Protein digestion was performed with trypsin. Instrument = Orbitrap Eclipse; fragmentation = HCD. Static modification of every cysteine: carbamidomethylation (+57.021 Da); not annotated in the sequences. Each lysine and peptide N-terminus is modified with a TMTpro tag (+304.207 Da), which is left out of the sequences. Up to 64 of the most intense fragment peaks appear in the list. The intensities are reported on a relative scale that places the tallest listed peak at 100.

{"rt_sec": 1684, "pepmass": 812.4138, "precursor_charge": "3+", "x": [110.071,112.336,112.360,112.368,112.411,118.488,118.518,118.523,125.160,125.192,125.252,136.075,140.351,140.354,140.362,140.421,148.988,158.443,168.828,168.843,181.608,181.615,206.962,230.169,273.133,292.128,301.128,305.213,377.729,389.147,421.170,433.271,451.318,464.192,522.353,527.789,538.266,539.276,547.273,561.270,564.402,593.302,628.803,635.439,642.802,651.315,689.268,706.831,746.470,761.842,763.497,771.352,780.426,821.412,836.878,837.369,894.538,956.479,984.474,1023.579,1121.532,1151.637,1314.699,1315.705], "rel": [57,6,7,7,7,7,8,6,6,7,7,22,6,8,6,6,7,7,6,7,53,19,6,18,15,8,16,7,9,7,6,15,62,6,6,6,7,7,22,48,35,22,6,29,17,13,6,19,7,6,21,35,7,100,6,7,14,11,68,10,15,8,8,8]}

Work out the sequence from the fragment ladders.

Precursor (3+) at m/z 812.4138: neutral mass 2434.220 Da.

Here is the y series, read from the C-terminus and starting from water plus a proton (19.018):
y1 451.318: +432.300 = K(+304.21)
y2 564.402: +113.084 = L/I
y3 635.439: +71.037 = A
y4 763.497: +128.058 = Q
y5 894.538: +131.041 = M
y6 1023.579: +129.041 = E
y7 1151.637: +128.058 = Q
y8 1314.699: +163.062 = Y
MH+ exceeds the last y ion by 1120.53, corresponding to a stretch that the mass alone does not identify

We read the b series from the N-terminus, starting from a proton (1.007):
b1 433.271: +432.264 = Q with the terminal +304.21
b2 593.302: +160.031 = C(+57.02)
b4 821.412: +228.110 = a gap that may be D + L/I, or E + V, or M + P (this step gives no order)
b5 984.474: +163.062 = Y
b6 1121.532: +137.058 = H

What the steps support is QC<228.110>YHYQEMQALK; they leave the rest open. Mass does not tell L from I, so L stands for either.

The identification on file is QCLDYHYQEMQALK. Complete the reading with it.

The gap of 228.110 is LD, calculated 228.111.
Calculated mass 2434.227 Da; observed 2434.220 Da.

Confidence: confident
Explained peaks: immonium H 110.071, immonium Y 136.075, int. YH-CO 273.133, int. YQ 292.128, int. YH 301.128, whole tag 305.213, int. CLD 389.147, int. YQE 421.170, b1 433.271, y1 451.318, int. YHY 464.192, b6²⁺ 561.270, y2 564.402, b2 593.302, y3 635.439, b7²⁺ 642.802, b8²⁺ 706.831, y4-NH3 746.470, y4 763.497, b9²⁺ 771.352, b4 821.412, b10²⁺ 836.878, y5 894.538, a5 956.479, b5 984.474, y6 1023.579, b6 1121.532, y7 1151.637, y8 1314.699, y8 13C 1315.705